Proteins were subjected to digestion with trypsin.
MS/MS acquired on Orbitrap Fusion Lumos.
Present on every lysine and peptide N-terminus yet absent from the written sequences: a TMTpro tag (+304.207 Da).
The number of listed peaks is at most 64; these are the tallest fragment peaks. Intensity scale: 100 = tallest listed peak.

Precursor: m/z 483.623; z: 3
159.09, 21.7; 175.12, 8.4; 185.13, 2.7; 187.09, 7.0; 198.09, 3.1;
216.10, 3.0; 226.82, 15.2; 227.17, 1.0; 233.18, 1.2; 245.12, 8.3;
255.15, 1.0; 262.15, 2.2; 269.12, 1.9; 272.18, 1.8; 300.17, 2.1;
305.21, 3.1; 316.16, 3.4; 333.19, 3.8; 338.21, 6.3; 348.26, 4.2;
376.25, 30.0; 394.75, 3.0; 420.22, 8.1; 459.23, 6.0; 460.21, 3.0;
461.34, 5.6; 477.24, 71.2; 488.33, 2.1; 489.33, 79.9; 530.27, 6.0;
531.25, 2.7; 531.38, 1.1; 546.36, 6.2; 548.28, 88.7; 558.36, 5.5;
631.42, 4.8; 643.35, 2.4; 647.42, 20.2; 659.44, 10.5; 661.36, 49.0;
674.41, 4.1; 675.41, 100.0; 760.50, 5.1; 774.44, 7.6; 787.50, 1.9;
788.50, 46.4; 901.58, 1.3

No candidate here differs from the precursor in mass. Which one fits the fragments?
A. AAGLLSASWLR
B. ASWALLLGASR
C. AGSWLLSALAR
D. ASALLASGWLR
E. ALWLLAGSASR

E, peptide ALWLLAGSASR. The matched b and y ions number 2 for A, 4 for B, 2 for C, 3 for D and 13 for E.

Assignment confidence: 0.99
Fragment ions: 175.12 is y1 | 262.15 is y2 | 333.19 is y3 | 420.22 is y4 | 477.24 is y5 | 548.28 is y6 | 661.36 is y7 | 774.44 is y8 | 376.25 is b1 | 489.33 is b2 | 675.41 is b3 | 788.50 is b4 | 901.58 is b5 | 245.12 is y2-NH3 | 316.16 is y3-NH3 | 459.23 is y5-H2O | 460.21 is y5-NH3 | 530.27 is y6-H2O | 531.25 is y6-NH3 | 643.35 is y7-H2O | 348.26 is a1 | 461.34 is a2 | 647.42 is a3 | 760.50 is a4 | 185.13 is internal-LA | 198.09 is internal-AGS-H2O | 216.10 is internal-AGS | 227.17 is internal-LL | 272.18 is internal-LW-CO | 300.17 is internal-LW | 159.09 is W immonium | 305.21 is cleaved tag